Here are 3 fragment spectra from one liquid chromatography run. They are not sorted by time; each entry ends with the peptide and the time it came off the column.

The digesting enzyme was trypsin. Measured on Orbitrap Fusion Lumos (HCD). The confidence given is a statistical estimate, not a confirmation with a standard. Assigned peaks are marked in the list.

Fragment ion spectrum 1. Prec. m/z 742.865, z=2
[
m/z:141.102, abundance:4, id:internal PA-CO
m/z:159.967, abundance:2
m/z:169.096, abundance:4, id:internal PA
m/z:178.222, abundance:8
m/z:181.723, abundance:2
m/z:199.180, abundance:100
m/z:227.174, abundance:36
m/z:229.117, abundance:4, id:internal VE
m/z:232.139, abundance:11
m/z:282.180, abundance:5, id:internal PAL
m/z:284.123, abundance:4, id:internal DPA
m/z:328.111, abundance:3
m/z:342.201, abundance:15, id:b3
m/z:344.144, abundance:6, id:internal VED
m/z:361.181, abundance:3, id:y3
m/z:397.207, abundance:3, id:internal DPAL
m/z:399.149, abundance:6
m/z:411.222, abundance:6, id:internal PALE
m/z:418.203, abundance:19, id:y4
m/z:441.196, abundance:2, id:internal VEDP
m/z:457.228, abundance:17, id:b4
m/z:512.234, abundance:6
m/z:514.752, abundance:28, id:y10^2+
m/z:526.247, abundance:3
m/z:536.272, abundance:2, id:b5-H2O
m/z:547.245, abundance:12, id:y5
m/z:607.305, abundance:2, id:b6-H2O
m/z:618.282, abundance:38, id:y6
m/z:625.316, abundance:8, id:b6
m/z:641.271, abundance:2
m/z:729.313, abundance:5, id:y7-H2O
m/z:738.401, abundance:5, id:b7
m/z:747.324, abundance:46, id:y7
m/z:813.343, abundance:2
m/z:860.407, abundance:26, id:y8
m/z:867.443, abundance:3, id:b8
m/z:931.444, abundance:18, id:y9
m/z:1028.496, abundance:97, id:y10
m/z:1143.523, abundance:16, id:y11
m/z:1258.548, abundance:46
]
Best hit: LVEDPALEAEGDAR 99%
RT (min): 34.9

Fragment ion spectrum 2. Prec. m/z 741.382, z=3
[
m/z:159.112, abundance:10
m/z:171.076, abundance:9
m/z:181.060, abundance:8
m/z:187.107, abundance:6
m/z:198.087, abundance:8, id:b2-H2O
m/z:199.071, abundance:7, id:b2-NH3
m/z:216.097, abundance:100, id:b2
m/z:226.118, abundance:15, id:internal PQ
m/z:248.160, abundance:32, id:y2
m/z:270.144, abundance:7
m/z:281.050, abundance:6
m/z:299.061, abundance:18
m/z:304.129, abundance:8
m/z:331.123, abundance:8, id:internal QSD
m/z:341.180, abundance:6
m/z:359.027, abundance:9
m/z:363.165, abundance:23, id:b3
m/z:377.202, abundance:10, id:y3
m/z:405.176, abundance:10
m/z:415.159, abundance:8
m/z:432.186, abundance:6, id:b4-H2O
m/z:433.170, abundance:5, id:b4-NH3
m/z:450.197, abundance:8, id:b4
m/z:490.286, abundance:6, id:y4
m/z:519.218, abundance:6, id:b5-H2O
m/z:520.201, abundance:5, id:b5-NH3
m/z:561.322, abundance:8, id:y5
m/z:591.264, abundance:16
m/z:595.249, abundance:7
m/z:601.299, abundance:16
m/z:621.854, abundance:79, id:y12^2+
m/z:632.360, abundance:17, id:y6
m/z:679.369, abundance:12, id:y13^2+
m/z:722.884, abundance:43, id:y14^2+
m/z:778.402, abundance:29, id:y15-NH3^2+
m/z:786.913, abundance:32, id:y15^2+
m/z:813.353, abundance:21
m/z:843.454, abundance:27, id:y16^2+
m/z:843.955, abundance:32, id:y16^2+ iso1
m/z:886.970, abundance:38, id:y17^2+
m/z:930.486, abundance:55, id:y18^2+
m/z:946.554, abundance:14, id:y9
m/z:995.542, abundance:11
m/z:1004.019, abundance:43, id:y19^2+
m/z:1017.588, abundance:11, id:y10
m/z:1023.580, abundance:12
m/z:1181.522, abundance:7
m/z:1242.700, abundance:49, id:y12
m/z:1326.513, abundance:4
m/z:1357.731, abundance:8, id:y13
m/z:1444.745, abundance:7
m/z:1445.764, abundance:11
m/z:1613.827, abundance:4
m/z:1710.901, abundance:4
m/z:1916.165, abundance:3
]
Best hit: TNFSSLQSDPQASKVAALETK 99%
RT (min): 33.6

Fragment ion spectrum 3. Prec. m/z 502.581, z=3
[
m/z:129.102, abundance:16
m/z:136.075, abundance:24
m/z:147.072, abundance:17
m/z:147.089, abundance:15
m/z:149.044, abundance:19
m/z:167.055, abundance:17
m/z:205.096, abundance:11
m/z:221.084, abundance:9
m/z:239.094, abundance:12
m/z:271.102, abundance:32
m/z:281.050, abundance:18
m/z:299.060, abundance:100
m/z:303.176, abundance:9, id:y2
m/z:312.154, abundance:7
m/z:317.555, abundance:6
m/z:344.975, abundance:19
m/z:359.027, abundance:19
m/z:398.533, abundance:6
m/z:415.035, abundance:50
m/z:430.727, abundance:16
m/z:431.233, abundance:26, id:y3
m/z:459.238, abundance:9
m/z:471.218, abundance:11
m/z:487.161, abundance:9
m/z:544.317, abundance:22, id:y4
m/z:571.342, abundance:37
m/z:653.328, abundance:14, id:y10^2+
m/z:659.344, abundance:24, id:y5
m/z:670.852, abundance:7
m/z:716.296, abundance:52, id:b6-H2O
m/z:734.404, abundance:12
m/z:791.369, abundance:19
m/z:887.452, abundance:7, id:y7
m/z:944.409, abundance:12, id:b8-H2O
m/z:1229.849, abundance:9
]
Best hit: EAFRDDIDLQQR 99%
RT (min): 28.9